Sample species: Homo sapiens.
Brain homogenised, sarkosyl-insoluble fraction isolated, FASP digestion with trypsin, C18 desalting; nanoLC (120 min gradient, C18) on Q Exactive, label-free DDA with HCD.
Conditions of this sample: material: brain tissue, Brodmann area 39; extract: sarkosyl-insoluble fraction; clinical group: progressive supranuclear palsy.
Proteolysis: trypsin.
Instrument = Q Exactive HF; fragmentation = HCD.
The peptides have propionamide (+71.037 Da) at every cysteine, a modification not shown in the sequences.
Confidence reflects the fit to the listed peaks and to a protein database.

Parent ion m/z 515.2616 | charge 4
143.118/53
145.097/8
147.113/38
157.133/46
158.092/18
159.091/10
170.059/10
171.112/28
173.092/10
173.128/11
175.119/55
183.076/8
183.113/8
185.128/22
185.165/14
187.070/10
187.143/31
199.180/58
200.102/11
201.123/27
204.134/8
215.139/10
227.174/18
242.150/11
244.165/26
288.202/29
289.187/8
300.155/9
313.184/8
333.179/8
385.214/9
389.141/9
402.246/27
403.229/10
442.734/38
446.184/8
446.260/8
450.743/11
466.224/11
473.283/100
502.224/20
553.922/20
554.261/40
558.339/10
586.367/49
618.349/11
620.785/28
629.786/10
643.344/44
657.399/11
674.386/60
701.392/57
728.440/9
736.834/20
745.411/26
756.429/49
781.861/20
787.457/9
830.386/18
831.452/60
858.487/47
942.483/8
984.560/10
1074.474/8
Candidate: ILATPPQEDAPSVDIANIR + a potassium ion in place of a proton (+37.956 Da) (site open)
Posterior probability: 90%
From protein: Transketolase (TKT, P29401)
Position in protein: 284-302
Protein's organism: Homo sapiens
Precursor neutral mass: 2057.017 Da
Ion assignments: 158.092 is y1-NH3, 175.119 is y1, 199.180 is a2, 227.174 is b2, 288.202 is y2, 300.155 is int(DIA), 385.214 is y3-NH3, 402.246 is y3, 473.283 is y4, 586.367 is y5, 701.392 is y6, 781.861 is y14²⁺, 830.386 is y15²⁺, 984.560 is y9, 1074.474 is b10